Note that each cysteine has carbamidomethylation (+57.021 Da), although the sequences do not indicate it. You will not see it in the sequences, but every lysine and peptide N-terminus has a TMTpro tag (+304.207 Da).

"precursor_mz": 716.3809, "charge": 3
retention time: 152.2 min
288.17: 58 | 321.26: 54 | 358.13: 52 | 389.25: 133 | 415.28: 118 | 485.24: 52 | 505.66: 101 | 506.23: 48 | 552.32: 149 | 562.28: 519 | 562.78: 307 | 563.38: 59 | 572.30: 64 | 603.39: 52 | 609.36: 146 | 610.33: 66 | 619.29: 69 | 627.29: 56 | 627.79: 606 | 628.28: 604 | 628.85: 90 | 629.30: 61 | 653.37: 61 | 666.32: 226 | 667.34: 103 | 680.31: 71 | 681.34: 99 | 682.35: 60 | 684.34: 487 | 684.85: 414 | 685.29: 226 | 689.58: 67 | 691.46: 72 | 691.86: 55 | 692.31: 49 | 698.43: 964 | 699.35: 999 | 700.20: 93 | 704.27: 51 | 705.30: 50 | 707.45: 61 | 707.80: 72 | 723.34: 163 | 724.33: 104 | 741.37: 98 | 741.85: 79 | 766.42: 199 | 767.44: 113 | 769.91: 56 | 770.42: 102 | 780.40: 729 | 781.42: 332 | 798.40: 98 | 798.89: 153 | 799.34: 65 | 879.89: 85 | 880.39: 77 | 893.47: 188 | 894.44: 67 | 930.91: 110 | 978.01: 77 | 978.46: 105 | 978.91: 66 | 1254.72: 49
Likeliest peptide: SFNLPM[+15.9949]LMLGGGGYTIR - very strong
Chemical formula: C90[13C]7H156N22[15N]2O26S2
Monoisotopic mass: 2146.1240 Da
Precursor error: -1.4 ppm
Matched intensity: 46%
Backbone bonds with an ion: 11 of 16
Protein match: Histone deacetylase 1 (HDAC1, Q13547)
Protein's organism: Homo sapiens
Observed mass: 2146.121 Da
Stretches of unproven order: S1-N3, P5-L7, I16-R17
Annotation: y2 (288.17), y3 (389.25), y4 (552.32), y5 (609.36), y6 (666.32), y7 (723.34), y8 (780.40), y9 (893.47), y13++ (691.46), b3 (653.37), b4 (766.42), b7++ (562.28), b8 (1254.72), b8++ (627.79), b9++ (684.34), b11++ (741.37), b12++ (769.91), b13++ (798.89), b14++ (879.89), b15++ (930.91), b16-H2O++ (978.01), y5 iso1 (610.33), y6 iso1 (667.34), b4 iso1 (767.44), y8 iso1 (781.42), y9 iso1 (894.44)

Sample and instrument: The sample was prepared from Homo sapiens. Conditions of this sample: strain: Ramos; material: cells; extract: streptavidin enrichment of probe-labelled proteins (protein-directed ABPP); method: TMT multiplex, MS3, Orbitrap; multiplexed conditions: DMSO or competitors FWG-1A, FWG-1B, FWG-2A, FWG-2B (50 µM, 3 h) followed by alkyne probes FWG-3A, FWG-3B, FWG-4A, FWG-4B (10 µM, 1 h); fraction: 03. Protease: trypsin. Method used for fragmentation: CID. Fragment tolerance: 0.5 m/z.